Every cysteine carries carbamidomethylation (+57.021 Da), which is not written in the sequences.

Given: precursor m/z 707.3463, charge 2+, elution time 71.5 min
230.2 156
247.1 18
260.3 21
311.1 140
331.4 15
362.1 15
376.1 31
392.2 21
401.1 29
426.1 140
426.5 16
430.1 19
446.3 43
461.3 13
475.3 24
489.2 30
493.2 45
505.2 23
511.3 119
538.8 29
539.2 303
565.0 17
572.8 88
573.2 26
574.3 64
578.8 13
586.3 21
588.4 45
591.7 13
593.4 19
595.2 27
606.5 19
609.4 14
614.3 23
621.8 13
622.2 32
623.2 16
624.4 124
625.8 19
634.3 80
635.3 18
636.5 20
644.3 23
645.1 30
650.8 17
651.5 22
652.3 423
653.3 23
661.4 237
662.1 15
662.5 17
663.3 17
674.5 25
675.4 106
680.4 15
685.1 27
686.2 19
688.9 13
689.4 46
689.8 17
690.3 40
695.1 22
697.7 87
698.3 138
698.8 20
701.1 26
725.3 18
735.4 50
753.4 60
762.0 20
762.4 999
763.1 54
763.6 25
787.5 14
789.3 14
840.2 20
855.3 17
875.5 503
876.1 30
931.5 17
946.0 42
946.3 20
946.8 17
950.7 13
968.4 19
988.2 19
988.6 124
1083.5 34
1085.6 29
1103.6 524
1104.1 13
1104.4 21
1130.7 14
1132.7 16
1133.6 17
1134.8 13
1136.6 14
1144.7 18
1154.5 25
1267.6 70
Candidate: YM[Oxidation]DLITSQDALK [almost certain]
PTMs: oxidation on M2
Theoretical neutral mass: 1412.6857 Da
Error: -5.4 ppm
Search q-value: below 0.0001
Protein match: Beta-adaptin appendage C-terminal subdomain domain-containing protein (AB1Y20_007749, A0AB34IUV0)
Taxon: Prymnesium parvum
Neutral mass: 1412.678 Da
Stretches of unproven order: Y1-M2
Explained peaks: 260.3: y2; 311.1: b2; 426.1: b3; 446.3: y4; 511.3: a4; 539.2: b4; 574.3: y5; 624.4: a5; 634.3: b5-18; 635.3: b5-18+i; 644.3: y6-17; 652.3: b5; 653.3: b5+i; 661.4: y6; 698.3: p-18^2; 735.4: b6-18; 753.4: b6; 762.4: y7; 875.5: y8; 988.6: y9; 1083.5: b9; 1085.6: y10-18; 1103.6: y10; 1154.5: b10; 1267.6: b11

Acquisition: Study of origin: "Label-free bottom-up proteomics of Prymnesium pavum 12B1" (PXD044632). The sample was sourced from Prymnesium parvum. Recorded for this sample: strain: 12B1; material: lyophilized cell pellet; extract: tryptic peptides (urea/SDS lysate). Digestion: trypsin. Mass spectrometer Orbitrap Fusion, fragmentation CID. Fragment m/z values are accurate only to about 0.5.